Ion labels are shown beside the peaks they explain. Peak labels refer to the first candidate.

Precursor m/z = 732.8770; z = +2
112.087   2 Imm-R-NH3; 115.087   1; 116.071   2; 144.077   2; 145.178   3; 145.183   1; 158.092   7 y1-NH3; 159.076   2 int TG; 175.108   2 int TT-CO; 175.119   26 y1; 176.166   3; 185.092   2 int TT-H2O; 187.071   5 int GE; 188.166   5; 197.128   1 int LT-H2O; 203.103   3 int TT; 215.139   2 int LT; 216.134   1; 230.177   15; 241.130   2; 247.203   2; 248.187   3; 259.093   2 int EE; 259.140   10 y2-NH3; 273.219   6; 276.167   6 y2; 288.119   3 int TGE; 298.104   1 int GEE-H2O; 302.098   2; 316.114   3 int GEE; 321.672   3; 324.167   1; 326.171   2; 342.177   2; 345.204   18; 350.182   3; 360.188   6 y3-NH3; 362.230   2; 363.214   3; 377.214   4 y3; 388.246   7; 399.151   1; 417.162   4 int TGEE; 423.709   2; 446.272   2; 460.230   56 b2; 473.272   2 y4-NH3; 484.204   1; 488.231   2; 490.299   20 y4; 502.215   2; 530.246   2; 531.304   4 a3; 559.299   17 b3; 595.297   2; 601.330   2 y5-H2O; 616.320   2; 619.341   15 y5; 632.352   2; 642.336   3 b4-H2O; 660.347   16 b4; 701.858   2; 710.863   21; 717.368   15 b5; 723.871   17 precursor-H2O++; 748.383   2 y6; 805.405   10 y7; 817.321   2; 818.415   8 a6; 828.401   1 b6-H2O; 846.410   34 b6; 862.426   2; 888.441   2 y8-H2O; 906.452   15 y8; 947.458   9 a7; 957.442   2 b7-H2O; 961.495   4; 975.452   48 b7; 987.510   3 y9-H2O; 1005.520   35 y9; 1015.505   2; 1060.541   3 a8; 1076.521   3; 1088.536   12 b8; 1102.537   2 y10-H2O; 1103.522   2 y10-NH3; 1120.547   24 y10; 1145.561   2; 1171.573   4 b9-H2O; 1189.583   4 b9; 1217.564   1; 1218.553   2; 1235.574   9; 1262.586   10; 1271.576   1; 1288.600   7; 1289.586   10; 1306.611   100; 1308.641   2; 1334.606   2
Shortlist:
1) [TMT6plex]-DDVTGEELTTR, probability 0.99
Elemental formula: C57[13C]4H102N15[15N]O25
Calculated mass: 1463.7307 Da
Matched intensity: 62%
Bonds covered: 10 of 10
Species: Escherichia coli
Measured neutral mass: 1463.739 Da

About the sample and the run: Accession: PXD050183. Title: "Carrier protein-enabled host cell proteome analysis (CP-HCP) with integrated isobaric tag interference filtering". Species: Escherichia coli. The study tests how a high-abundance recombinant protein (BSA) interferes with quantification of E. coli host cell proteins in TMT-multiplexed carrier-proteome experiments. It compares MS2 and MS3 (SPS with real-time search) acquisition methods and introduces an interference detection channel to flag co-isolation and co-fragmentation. Conditions of this sample: strain: DH5-alpha; material: cell lysate digest; medium: LB broth. Proteins were proteolysed with trypsin. Mass spectrometer: Orbitrap Fusion. Fragmentation method: HCD.